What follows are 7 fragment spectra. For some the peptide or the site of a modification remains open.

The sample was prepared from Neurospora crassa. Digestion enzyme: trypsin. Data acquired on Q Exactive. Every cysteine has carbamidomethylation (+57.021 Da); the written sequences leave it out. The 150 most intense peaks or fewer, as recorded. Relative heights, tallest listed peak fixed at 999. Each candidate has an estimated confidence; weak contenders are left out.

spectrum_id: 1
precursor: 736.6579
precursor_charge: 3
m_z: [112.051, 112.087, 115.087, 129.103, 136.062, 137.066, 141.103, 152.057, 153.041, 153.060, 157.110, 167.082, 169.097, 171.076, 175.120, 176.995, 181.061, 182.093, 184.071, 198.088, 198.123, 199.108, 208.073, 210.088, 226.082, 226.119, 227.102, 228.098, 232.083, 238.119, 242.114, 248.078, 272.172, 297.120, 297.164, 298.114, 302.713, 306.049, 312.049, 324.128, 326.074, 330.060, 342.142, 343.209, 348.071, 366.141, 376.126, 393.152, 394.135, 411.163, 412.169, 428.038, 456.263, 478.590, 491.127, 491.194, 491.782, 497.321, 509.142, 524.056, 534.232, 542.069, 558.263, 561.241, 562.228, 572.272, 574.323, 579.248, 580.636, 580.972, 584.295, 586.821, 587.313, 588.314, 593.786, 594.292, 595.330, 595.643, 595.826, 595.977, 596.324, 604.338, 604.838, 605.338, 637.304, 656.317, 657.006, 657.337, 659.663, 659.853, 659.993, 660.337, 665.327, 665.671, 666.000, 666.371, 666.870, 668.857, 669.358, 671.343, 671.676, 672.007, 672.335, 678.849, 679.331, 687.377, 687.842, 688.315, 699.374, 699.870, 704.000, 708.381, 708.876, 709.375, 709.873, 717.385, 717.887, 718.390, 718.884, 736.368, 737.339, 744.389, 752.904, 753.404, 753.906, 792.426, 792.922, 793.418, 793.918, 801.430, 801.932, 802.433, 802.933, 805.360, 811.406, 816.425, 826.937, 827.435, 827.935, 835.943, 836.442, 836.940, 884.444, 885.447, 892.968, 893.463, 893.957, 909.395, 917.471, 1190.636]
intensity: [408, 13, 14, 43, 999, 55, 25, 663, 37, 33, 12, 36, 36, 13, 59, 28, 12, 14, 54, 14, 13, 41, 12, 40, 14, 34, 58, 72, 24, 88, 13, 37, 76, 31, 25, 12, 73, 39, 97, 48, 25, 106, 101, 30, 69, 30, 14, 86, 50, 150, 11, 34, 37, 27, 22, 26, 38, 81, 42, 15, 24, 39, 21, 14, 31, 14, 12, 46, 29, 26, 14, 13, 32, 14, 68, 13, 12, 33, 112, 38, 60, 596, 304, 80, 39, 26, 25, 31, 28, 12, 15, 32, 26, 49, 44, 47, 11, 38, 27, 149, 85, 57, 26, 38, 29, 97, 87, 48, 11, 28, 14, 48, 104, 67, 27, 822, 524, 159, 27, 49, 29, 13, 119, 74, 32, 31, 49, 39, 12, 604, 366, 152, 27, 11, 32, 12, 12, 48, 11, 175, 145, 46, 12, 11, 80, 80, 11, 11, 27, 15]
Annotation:
175.12	y1
272.17	y2
497.32	y4
456.26	y8²⁺
491.78	y9²⁺
604.34	y11²⁺
668.86	y12²⁺
717.39	y13²⁺
752.90	y14²⁺
801.43	y15²⁺
326.07	b3
157.11	y1-H2O
1190.64	y11-NH3
595.33	y11-H2O²⁺
595.83	y11-NH3²⁺
659.85	y12-H2O²⁺
708.38	y13-H2O²⁺
708.88	y13-NH3²⁺
744.39	y14-NH3²⁺
792.43	y15-H2O²⁺
792.92	y15-NH3²⁺
835.94	y16-H3PO4²⁺
892.97	y17-H3PO4²⁺
228.10	b3-H3PO4
342.14	b4-H3PO4
509.14	b5-H3PO4
704.00	prec-H3PO4³⁺
141.10	int. PA-CO
169.10	int. PA
198.12	int. PQ-CO
199.11	int. PE-CO
226.12	int. PQ
227.10	int. PE
112.09	imm(R-NH3)
596.32	y11-NH3²⁺ M+1
604.84	y11²⁺ M+1
605.34	y11²⁺ M+2
669.36	y12²⁺ M+1
709.38	y13-NH3²⁺ M+1
709.87	y13-NH3²⁺ M+2
717.89	y13²⁺ M+1
718.39	y13²⁺ M+2
753.40	y14²⁺ M+1
753.91	y14²⁺ M+2
793.42	y15-NH3²⁺ M+1
793.92	y15-NH3²⁺ M+2
801.93	y15²⁺ M+1
802.43	y15²⁺ M+2
802.93	y15²⁺ M+3
836.44	y16-H3PO4²⁺ M+1
836.94	y16-H3PO4²⁺ M+2
893.46	y17-H3PO4²⁺ M+1
893.96	y17-H3PO4²⁺ M+2
Sequences that fit:
  S[Phospho]GTNS[Phospho]PAPEPQANGSRPKPR (likely)
  SGT[Phospho]NS[Phospho]PAPEPQANGSRPKPR (long shot)

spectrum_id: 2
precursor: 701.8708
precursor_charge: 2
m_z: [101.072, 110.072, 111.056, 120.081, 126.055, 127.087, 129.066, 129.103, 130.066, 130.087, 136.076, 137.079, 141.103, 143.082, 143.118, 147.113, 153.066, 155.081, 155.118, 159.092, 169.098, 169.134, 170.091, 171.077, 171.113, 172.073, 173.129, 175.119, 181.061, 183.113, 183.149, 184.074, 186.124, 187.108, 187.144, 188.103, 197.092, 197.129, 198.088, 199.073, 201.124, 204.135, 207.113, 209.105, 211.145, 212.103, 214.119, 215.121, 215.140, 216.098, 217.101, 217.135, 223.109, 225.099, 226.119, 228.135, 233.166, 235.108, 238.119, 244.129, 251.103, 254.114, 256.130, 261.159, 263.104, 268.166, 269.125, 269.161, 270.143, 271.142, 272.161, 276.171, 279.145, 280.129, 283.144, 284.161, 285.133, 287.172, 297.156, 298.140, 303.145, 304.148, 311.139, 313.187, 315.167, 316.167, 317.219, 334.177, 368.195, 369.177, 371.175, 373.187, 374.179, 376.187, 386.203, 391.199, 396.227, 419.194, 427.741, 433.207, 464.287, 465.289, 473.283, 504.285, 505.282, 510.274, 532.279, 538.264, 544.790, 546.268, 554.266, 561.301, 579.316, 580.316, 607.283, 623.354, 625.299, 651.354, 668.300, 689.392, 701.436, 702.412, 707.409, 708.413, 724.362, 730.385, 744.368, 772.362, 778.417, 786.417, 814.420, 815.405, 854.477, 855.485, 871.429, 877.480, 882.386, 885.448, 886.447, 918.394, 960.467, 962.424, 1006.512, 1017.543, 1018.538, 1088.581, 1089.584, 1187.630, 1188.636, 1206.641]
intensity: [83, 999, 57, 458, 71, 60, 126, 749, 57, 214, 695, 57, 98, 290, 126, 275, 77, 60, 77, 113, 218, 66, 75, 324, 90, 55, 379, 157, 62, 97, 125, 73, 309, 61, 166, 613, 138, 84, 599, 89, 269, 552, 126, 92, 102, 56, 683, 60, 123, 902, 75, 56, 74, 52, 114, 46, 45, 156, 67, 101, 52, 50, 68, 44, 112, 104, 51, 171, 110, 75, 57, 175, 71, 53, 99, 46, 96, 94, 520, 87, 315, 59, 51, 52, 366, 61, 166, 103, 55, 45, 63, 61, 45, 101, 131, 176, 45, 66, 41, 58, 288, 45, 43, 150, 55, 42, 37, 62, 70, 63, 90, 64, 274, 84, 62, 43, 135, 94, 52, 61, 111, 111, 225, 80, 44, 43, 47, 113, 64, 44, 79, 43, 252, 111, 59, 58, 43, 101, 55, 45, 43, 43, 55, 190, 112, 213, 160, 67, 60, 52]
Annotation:
147.11	y1
204.14	y2
317.22	y3
464.29	y4
579.32	y5
707.41	y6
854.48	y7
427.74	y7²⁺
1017.54	y8
1088.58	y9
544.79	y9²⁺
216.10	b2
315.17	b3
386.20	b4
129.10	y1-H2O
130.09	y1-NH3
186.12	y2-H2O
187.11	y2-NH3
561.30	y5-H2O
689.39	y6-H2O
198.09	b2-H2O
199.07	b2-NH3
297.16	b3-H2O
298.14	b3-NH3
368.20	b4-H2O
369.18	b4-NH3
188.10	a2
287.17	a3
143.12	int. VA-CO
171.11	int. VA
173.13	int. TV-CO
183.11	int. TV-H2O
201.12	int. TV
207.11	int. AY-CO
233.17	int. FL-CO
235.11	int. AY
244.13	int. KD
261.16	int. FL
263.10	int. DF
272.16	int. TVA
276.17	int. FK
283.14	int. YF-CO
311.14	int. YF
334.18	int. VAY
376.19	int. DFL
391.20	int. FKD
433.21	int. DFLG
504.29	int. KDFL
510.27	int. AYFK
538.26	int. FKDF
120.08	imm(F)
136.08	imm(Y)
137.08	imm(Y) M+1
217.10	b2 M+1
316.17	b3 M+1
465.29	y4 M+1
580.32	y5 M+1
708.41	y6 M+1
855.49	y7 M+1
1018.54	y8 M+1
1089.58	y9 M+1
Sequences that fit:
  NTVAYFKDFLGK (near certain)

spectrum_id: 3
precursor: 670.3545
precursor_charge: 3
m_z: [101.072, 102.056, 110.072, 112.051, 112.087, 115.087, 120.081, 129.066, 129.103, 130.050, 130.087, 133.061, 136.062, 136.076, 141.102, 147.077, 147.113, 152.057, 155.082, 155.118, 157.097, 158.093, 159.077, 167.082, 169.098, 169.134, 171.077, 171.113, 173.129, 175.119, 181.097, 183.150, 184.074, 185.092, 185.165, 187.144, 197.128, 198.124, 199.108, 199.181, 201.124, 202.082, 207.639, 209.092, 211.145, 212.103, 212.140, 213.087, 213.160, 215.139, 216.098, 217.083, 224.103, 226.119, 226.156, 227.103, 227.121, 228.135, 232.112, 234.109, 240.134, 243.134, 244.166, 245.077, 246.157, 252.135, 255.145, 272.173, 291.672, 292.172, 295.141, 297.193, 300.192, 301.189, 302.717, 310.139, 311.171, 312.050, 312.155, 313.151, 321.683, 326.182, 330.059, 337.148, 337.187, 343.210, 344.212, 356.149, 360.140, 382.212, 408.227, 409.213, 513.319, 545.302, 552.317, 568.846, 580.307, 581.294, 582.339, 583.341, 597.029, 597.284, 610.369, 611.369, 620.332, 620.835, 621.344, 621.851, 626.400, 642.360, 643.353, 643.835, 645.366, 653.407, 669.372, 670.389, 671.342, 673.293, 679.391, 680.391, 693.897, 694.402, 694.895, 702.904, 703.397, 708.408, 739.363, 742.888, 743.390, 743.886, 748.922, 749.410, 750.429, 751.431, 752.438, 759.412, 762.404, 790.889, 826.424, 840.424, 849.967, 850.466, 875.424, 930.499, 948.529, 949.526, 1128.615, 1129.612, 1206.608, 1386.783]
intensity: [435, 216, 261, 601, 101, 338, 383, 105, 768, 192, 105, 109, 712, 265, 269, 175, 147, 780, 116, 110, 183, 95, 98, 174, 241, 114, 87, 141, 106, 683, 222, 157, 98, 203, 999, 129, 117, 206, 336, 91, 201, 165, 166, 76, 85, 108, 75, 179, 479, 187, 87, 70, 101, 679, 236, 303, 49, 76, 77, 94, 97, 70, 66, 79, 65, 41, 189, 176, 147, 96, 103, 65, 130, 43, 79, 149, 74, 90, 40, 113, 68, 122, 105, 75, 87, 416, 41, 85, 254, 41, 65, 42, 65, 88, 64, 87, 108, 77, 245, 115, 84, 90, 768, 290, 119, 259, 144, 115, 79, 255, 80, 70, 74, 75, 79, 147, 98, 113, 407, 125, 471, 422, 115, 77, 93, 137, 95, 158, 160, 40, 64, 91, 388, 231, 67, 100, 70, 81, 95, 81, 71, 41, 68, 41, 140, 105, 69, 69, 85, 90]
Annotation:
175.12	y1
246.16	y2
343.21	y3
513.32	y5
610.37	y6
643.84	y13²⁺
742.89	y15²⁺
213.16	b2
300.19	b3
158.09	y1-NH3
326.18	y3-NH3
679.39	y7-H3PO4
645.37	y14-H3PO4²⁺
1386.78	y15-H3PO4
693.90	y15-H3PO4²⁺
849.97	y18-H3PO4²⁺
185.17	a2
212.10	int. GGP
216.10	int. TGG
295.14	int. SPQ-H2O
313.15	int. SPQ
101.07	imm(Q)
112.09	imm(R-NH3)
344.21	y3 M+1
611.37	y6 M+1
680.39	y7-H3PO4 M+1
694.40	y15-H3PO4²⁺ M+1
743.39	y15²⁺ M+1
743.89	y15²⁺ M+2
850.47	y18-H3PO4²⁺ M+1
Sequences that fit:
  VISPQPTGGGPLKS[Phospho]PGLPAR (very likely)

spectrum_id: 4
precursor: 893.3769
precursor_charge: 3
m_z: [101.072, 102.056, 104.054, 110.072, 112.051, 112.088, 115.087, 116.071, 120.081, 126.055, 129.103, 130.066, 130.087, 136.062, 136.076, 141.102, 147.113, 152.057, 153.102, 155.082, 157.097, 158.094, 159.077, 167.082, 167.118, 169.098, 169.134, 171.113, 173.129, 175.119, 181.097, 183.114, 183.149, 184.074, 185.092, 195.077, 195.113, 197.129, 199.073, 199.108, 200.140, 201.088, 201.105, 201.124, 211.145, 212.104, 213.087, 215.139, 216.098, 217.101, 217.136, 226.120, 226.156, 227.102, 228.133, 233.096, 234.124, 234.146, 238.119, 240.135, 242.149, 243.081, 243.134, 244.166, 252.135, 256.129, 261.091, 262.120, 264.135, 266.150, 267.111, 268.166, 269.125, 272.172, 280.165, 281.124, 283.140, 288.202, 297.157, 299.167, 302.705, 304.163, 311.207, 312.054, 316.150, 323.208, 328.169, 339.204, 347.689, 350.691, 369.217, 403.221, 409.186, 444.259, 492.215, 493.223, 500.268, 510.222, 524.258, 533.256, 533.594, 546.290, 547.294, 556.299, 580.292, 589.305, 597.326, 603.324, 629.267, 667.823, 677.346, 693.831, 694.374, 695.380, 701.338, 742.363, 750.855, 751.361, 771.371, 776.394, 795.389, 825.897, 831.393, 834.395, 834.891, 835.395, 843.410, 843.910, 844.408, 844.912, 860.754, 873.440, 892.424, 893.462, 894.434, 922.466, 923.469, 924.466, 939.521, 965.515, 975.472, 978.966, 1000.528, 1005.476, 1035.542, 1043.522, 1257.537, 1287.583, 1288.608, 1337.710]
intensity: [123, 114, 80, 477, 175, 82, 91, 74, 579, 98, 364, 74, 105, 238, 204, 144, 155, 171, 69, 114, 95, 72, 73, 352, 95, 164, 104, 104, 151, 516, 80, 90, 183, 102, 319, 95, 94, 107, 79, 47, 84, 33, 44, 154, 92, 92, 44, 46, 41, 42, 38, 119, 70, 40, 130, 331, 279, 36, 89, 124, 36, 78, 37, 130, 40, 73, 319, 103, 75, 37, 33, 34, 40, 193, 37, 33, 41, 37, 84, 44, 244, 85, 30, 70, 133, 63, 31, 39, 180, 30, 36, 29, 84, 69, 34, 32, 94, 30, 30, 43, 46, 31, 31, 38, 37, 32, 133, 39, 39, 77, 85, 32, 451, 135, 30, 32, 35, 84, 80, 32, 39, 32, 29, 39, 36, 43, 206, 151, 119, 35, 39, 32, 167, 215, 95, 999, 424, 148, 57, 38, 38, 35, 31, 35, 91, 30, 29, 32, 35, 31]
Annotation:
175.12	y1
500.27	y4
597.33	y5
299.17	y5²⁺
694.37	y6
347.69	y6²⁺
922.47	y8
1035.54	y9
261.09	b2
158.09	y1-NH3
580.29	y5-NH3
677.35	y6-NH3
243.08	b2-H2O
102.06	a1
233.10	a2
104.05	imm(M)
110.07	imm(H)
112.09	imm(R-NH3)
136.08	imm(Y)
695.38	y6 M+1
923.47	y8 M+1
924.47	y8 M+2
Sequences that fit:
  EMINGS[Phospho]ENGYSDEHIPMPPPPMR (toss-up)
  EMINGSENGYS[Phospho]DEHIPMPPPPMR (long shot)
  EMINGSENGY[Phospho]SDEHIPMPPPPMR (long shot)

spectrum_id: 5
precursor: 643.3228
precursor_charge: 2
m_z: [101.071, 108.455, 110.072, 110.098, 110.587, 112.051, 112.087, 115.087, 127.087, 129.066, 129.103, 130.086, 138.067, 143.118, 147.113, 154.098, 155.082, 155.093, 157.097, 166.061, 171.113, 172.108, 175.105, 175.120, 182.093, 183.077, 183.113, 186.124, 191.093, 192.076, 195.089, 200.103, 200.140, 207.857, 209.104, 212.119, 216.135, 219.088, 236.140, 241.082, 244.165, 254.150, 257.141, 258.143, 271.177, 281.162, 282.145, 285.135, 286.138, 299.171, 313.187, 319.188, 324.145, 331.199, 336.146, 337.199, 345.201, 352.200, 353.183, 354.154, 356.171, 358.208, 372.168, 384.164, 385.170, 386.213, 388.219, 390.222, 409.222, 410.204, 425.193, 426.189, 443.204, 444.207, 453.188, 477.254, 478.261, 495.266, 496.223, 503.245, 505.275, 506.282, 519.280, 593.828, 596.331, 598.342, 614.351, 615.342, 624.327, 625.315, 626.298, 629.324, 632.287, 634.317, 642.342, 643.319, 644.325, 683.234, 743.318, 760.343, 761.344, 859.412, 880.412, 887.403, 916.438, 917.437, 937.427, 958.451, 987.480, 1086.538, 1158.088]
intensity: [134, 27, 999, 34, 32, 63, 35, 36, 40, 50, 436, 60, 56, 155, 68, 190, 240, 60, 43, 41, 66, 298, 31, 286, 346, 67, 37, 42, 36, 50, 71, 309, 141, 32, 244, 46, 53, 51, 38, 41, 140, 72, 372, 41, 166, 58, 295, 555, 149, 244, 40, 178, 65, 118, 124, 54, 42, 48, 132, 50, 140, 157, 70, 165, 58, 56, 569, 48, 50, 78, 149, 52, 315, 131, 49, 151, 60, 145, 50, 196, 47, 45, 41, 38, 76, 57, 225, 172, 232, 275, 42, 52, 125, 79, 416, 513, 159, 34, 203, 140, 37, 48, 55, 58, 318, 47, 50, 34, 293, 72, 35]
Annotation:
147.11	y1
331.20	y3
388.22	y4
503.25	y5
632.29	y6
760.34	y7
859.41	y8
916.44	y9
987.48	y10
1086.54	y11
200.10	b2
299.17	b3
129.10	y1-H2O
130.09	y1-NH3
216.14	y2-H2O
313.19	y3-H2O
743.32	y7-NH3
372.17	y7-NH3²⁺
182.09	b2-H2O
183.08	b2-NH3
281.16	b3-H2O
282.15	b3-NH3
352.20	b4-H2O
353.18	b4-NH3
409.22	b5-H2O
410.20	b5-NH3
880.41	b9-H2O
937.43	b10-H2O
101.07	a1
172.11	a2
271.18	a3
634.32	prec-H2O²⁺
643.32	prec²⁺
761.34	y7 M+1
917.44	y9 M+1
Sequences that fit:
  QAVAGVQEDGPSK (near certain)

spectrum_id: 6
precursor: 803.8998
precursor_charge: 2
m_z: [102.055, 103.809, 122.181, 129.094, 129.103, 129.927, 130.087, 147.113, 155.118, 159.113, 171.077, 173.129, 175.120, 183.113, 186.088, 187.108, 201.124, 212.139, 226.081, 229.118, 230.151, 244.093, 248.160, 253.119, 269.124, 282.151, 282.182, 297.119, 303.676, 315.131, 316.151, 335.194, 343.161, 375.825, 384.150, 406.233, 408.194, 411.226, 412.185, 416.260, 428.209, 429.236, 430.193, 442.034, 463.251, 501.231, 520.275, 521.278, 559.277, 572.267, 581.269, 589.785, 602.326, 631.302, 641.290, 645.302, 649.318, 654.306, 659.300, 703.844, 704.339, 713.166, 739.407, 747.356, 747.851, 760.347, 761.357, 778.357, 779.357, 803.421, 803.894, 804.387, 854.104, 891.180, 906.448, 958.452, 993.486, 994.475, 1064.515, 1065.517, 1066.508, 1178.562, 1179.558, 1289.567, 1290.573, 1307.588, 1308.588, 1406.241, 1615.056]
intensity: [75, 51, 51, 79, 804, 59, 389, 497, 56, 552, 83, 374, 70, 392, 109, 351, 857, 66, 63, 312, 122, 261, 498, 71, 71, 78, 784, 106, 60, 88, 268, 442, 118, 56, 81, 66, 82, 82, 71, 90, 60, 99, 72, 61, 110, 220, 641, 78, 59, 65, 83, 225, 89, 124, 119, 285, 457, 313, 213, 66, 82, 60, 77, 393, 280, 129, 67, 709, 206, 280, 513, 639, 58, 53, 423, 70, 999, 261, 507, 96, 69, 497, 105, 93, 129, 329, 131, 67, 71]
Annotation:
147.11	y1
248.16	y2
335.19	y3
406.23	y4
463.25	y5
520.28	y6
649.32	y7
778.36	y8
906.45	y9
993.49	y10
1064.52	y11
1178.56	y12
589.79	y12²⁺
1307.59	y13
654.31	y13²⁺
703.84	y14²⁺
747.36	y15²⁺
201.12	b2
429.24	b4
129.10	y1-H2O
130.09	y1-NH3
230.15	y2-H2O
631.30	y7-H2O
760.35	y8-H2O
581.27	y12-NH3²⁺
1290.57	y13-NH3
645.30	y13-H2O²⁺
183.11	b2-H2O
282.18	b3-H2O
411.23	b4-H2O
173.13	a2
803.89	prec²⁺
159.11	int. SV-CO
186.09	int. NA
187.11	int. SV
226.08	int. EN-H2O
229.12	int. VE
244.09	int. EN
297.12	int. ENA-H2O
315.13	int. ENA
316.15	int. SVE
343.16	int. VEN
430.19	int. SVEN
102.06	imm(E)
521.28	y6 M+1
747.85	y15²⁺ M+1
761.36	y8-H2O M+1
779.36	y8 M+1
1065.52	y11 M+1
1179.56	y12 M+1
1308.59	y13 M+1
Sequences that fit:
  ISVENASKEEGGASTK (near certain)

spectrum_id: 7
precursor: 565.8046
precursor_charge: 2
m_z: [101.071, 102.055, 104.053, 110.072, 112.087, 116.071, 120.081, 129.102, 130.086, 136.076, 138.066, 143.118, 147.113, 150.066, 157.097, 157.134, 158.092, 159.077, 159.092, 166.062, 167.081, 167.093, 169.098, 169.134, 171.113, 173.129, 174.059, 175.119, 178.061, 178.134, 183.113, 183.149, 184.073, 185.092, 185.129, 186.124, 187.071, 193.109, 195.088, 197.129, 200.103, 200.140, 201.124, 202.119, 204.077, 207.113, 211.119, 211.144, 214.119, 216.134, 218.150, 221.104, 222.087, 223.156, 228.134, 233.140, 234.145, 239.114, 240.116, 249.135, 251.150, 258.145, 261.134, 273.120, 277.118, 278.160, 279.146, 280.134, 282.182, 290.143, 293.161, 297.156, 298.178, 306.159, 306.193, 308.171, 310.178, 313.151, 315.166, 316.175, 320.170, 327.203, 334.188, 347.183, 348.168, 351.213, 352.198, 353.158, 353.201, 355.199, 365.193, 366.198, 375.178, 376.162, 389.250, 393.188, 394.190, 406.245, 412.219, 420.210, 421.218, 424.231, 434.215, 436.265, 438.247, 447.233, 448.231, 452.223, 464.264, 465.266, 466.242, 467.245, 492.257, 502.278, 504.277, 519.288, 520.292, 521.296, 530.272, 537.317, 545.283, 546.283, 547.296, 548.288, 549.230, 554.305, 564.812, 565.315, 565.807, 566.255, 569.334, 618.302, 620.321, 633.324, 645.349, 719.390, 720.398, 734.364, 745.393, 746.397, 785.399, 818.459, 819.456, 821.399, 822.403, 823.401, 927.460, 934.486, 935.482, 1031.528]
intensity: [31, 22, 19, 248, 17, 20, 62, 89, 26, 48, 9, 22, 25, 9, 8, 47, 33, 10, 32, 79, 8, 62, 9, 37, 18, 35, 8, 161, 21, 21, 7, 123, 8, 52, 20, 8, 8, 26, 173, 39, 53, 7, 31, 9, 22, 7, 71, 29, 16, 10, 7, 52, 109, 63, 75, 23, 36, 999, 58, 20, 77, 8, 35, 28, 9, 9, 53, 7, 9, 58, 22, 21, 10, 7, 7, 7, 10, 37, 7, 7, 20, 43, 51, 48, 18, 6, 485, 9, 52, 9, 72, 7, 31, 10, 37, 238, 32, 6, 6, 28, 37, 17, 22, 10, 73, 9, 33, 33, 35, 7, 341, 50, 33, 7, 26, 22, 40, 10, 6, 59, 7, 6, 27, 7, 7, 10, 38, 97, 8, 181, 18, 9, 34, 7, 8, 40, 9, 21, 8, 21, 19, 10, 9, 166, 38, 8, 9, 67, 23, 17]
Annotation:
175.12	y1
389.25	y3
504.28	y4
633.32	y5
734.36	y6
821.40	y7
934.49	y8
1031.53	y9
197.13	b2
158.09	y1-NH3
169.13	a2
565.81	prec²⁺
102.06	imm(E)
112.09	imm(R-NH3)
822.40	y7 M+1
823.40	y7 M+2
935.48	y8 M+1
Sequences that fit:
  VPISTEDLTR (very likely)